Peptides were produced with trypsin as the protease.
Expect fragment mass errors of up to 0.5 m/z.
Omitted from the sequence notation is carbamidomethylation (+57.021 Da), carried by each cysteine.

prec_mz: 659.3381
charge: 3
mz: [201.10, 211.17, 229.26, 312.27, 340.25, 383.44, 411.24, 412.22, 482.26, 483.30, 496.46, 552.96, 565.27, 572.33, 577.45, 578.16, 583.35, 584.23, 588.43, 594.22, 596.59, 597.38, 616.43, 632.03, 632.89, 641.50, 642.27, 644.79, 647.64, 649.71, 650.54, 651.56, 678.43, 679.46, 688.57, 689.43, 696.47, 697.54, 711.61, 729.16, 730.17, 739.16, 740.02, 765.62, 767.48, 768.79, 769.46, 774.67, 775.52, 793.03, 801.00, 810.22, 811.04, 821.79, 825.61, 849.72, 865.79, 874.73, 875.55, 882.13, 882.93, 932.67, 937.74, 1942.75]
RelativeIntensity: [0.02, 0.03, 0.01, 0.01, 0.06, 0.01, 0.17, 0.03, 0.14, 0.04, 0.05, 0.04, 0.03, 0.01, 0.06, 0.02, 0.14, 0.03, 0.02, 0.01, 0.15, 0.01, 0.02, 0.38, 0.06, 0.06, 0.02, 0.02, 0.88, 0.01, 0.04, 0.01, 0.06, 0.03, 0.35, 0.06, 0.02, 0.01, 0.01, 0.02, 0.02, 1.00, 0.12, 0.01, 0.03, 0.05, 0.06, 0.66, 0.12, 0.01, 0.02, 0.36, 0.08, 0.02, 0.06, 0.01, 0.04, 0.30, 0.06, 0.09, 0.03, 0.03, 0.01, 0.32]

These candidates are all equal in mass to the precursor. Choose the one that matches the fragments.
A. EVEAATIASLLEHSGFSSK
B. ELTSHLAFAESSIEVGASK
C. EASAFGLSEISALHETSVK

Best fit: A

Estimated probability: 99%
Peak assignments: y14²⁺ (739.16), y15²⁺ (774.67), y12²⁺ (632.03), y16²⁺ (810.22), y13²⁺ (688.57), y17²⁺ (874.73), b4-H2O (411.24), y11²⁺ (596.59), b5-H2O (482.26), b6-H2O or y17³⁺ (583.35), b3-H2O (340.25), y9²⁺ (496.46), y10²⁺ (552.96), b5-H2O+i (483.30), b4-H2O+i (412.22), b8-H2O (767.48), b2-H2O (211.17), a2 (201.10)